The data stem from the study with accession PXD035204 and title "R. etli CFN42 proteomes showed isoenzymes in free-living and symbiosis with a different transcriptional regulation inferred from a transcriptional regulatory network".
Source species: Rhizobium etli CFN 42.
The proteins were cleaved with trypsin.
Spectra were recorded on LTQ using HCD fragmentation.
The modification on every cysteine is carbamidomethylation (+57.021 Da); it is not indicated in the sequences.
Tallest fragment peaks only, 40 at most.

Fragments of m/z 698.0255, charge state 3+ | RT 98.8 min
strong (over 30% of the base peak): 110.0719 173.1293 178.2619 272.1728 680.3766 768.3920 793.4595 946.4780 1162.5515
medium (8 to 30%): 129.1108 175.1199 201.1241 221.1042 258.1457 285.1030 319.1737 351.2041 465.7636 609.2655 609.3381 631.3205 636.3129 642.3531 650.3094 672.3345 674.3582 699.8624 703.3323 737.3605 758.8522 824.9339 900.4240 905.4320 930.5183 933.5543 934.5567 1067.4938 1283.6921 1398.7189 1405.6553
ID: SIGADLHDGPAQHIAYASLR [firm, 99%]
Modified residues: none; Formula: C91H142N28O29; Calculated monoisotopic mass: 2091.0498 Da; Share of listed intensity explained: 61%; Bonds covered: 11 of 19; Species: Rhizobium etli; Measured neutral mass: 2091.055 Da
Ions assigned:
| m/z | ion |
|---|---|
| 173.1293 | a_2 |
| 680.3766 | y_6 |
| 946.4780 | y_18²⁺ |
| 110.0719 | imm H |
| 793.4595 | y_7 |
| 1162.5515 | b_12 |
| 768.3920 | y_14²⁺ |
| 930.5183 | y_8 |
| 1283.6921 | y_12 |
| 201.1241 | b_2 |
| 175.1199 | y_1 |
| 650.3094 | b_13²⁺ |
| 609.3381 | y_5 |
| 642.3531 | y_12²⁺ |
| 631.3205 | y_18³⁺ |
| 465.7636 | y_8²⁺ |
| 699.8624 | y_13²⁺ |
| 258.1457 | b_3 |
| 1398.7189 | y_13 |
| 824.9339 | y_15²⁺ |